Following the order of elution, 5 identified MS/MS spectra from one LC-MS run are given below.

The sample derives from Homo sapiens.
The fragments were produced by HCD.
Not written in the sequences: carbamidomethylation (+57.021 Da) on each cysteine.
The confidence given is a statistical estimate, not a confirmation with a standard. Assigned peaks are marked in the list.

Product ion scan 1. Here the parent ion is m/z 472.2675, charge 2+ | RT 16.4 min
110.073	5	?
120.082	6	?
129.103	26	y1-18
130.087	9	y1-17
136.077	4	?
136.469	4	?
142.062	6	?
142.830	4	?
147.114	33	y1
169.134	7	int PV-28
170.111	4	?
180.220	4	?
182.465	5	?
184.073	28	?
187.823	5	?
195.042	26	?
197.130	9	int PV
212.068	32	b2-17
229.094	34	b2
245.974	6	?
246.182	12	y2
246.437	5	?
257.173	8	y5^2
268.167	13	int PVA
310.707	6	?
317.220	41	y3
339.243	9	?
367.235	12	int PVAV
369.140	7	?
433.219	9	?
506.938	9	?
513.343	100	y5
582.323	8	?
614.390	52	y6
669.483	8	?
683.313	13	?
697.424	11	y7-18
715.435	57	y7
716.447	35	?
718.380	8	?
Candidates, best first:
#1 NNTTPVAVK 99%
Molecular formula: C40H70N12O14 | Precursor error: +7.4 ppm | Bonds covered: 6 of 8

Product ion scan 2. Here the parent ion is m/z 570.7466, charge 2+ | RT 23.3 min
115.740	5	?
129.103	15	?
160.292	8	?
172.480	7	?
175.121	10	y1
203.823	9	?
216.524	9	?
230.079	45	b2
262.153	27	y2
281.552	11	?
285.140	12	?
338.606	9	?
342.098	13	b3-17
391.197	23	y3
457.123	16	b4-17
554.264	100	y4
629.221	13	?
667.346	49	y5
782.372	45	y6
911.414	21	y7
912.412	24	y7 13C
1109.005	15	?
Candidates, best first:
#1 DNEDIYESR 99%
Molecular formula: C46H69N13O21 | Precursor error: +4.9 ppm | Bonds covered: 7 of 8

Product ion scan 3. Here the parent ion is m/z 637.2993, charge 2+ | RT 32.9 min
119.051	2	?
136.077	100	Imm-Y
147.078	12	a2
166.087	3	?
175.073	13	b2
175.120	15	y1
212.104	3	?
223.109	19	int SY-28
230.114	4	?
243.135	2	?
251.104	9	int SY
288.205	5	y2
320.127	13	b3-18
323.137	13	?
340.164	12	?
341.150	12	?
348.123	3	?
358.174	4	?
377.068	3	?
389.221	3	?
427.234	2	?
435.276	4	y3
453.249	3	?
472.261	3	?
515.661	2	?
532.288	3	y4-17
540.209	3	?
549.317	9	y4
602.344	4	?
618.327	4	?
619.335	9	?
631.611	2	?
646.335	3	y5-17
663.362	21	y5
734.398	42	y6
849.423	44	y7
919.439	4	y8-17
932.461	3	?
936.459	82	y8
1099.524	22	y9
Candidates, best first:
#1 SSYSDANNFIR 99%
Molecular formula: C54H80N16O20 | Precursor error: +8.3 ppm | Bonds covered: 9 of 10

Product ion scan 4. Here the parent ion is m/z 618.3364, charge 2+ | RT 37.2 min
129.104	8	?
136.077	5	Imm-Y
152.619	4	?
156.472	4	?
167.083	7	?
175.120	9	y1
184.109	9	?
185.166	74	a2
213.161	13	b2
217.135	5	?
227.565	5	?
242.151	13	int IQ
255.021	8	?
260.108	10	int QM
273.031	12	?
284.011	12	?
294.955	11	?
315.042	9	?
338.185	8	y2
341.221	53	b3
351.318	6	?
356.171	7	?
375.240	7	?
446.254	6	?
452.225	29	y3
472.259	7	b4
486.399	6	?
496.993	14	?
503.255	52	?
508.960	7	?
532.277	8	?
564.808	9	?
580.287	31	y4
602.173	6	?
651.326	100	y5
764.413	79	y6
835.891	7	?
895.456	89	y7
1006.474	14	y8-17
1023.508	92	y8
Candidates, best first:
#1 VIQMLAQNYR 99%
Molecular formula: C54H90N16O15S | Precursor error: +7.3 ppm | Bonds covered: 8 of 9

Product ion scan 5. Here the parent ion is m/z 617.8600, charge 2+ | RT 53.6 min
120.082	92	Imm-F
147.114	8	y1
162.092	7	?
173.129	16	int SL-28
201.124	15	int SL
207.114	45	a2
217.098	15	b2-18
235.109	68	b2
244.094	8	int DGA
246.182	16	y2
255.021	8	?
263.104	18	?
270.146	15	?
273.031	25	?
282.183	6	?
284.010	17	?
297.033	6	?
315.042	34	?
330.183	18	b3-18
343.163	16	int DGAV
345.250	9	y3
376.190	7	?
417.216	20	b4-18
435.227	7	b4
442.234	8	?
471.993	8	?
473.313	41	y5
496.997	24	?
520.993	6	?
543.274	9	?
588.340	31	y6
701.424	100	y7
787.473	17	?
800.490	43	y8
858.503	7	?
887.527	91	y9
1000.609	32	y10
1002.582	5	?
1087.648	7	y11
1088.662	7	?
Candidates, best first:
#1 FSLSVLDGAVVK 99%
Molecular formula: C57H95N13O17 | Precursor error: +6.9 ppm | Bonds covered: 10 of 11